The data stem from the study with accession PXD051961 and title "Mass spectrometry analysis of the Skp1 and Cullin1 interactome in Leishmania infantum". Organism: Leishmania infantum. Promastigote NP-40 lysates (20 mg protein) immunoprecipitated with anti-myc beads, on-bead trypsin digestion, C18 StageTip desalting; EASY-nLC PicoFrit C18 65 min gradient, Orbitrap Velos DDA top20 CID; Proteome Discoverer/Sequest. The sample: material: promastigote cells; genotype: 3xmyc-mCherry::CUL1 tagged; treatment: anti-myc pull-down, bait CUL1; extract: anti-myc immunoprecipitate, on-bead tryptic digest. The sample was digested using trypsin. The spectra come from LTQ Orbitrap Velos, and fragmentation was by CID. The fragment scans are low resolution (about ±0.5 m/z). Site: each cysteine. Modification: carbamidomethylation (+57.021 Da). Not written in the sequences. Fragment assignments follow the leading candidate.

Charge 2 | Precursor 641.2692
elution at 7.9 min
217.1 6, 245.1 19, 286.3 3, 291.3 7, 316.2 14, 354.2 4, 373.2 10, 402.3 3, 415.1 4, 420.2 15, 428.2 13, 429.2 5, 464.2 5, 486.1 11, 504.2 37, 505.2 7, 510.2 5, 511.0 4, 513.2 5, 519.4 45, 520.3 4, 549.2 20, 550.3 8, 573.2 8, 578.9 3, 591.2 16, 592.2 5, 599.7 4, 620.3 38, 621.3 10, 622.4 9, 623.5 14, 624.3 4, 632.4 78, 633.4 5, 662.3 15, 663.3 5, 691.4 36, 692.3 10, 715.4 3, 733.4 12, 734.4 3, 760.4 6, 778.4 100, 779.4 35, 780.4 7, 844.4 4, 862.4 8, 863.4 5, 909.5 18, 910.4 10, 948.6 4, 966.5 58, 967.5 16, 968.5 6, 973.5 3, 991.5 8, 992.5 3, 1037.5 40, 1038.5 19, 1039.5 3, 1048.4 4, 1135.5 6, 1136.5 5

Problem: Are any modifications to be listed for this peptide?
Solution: No.

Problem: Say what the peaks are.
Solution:
291.3,y3
420.2,y4
549.2,y5
620.3,y6
691.4,y7
778.4,y8
909.5,y9
966.5,y10
1037.5,y11
519.4,y11(2+)
245.1,b2
316.2,b3
373.2,b4
504.2,b5
591.2,b6
662.3,b7
733.4,b8
862.4,b9
991.5,b10
1048.4,b11
1135.5,b12
402.3,y4-H2O
760.4,y8-H2O
486.1,b5-H2O
573.2,b6-H2O
715.4,b8-H2O
844.4,b9-H2O
973.5,b10-H2O
632.4,precursor-H2O(2+)
505.2,b5 M+1
550.3,y5 M+1
592.2,b6 M+1
621.3,y6 M+1
663.3,b7 M+1
692.3,y7 M+1
734.4,b8 M+1
779.4,y8 M+1
863.4,b9 M+1
910.4,y9 M+1
967.5,y10 M+1
992.5,b10 M+1
1038.5,y11 M+1
1136.5,b12 M+1

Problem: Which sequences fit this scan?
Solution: DEAGMSAAEEGSK
Assignment confidence: near certain
Other candidates: none in contention

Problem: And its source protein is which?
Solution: Ring-box_protein_1_-_putative (LINF_210005300, A0A6L0XC55), residues 5 to 17.

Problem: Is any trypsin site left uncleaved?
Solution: The peptide contains none.

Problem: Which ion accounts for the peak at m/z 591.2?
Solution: Ion: b6. m/z: 591.2. Corresponds to the first 6 residues (DEAGMS), charge 1+.